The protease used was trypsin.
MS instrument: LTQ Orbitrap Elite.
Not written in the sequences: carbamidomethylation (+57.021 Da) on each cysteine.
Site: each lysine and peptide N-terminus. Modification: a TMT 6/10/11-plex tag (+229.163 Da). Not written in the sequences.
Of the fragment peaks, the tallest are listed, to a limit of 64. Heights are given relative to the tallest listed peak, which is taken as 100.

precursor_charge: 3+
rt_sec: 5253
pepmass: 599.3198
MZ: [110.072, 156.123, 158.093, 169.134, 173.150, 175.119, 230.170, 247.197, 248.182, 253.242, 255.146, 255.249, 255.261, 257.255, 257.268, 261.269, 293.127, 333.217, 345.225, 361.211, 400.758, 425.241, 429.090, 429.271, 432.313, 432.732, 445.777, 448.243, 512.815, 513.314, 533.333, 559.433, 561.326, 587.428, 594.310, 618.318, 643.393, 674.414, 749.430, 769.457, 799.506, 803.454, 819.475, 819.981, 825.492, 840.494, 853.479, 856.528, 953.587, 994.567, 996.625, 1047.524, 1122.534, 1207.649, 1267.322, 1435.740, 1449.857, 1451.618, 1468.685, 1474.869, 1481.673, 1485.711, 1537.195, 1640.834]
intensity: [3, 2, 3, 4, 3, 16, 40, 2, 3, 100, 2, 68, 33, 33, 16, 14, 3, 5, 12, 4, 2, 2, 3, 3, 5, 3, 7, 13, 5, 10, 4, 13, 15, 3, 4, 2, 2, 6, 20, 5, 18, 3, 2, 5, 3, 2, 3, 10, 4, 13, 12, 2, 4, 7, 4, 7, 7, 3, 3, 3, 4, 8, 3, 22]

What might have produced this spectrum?
* MSLIEEDGCKR	confident

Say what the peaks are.
| m/z | ion |
|---|---|
| 175.119 | y1 |
| 749.430 | y4 |
| 432.732 | y5++ |
| 1122.534 | y7 |
| 618.318 | y8++ |
| 1435.740 | y10 |
| 361.211 | b1 |
| 448.243 | b2 |
| 561.326 | b3 |
| 674.414 | b4 |
| 803.454 | b5 |
| 1047.524 | b7 |
| 158.093 | y1-NH3 |
| 333.217 | a1 |
| 533.333 | a3 |
| 230.170 | intact tag |
Looks chimeric with: KPDGPAPVIDAVR, charge 3, m/z 598.36; its peaks: y3 345.225, y7 769.457, b3 799.506, y8 840.494, b4 856.528, b5 953.587, y10 994.567